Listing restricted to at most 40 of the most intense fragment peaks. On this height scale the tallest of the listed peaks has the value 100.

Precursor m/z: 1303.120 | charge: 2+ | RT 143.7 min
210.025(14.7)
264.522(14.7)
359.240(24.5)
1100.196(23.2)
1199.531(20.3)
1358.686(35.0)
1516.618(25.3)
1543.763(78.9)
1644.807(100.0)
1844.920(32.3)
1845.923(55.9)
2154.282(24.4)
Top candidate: DNSSEDITVTGQTENVDQALEALR - 0.60; or none of these - 0.40
Measured neutral mass: 2604.225 Da
Interpreted peaks: 359.240 = y3 | 1358.686 = y12 | 1543.763 = y14 | 1644.807 = y15 | 1844.920 = y17 | 1845.923 = y17+i

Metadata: Organism: Caenorhabditis elegans. Sample details: material: whole worms; extract: tryptic digest of worm lysate. The enzyme used for digestion was trypsin. Instrument for these spectra: Q Exactive.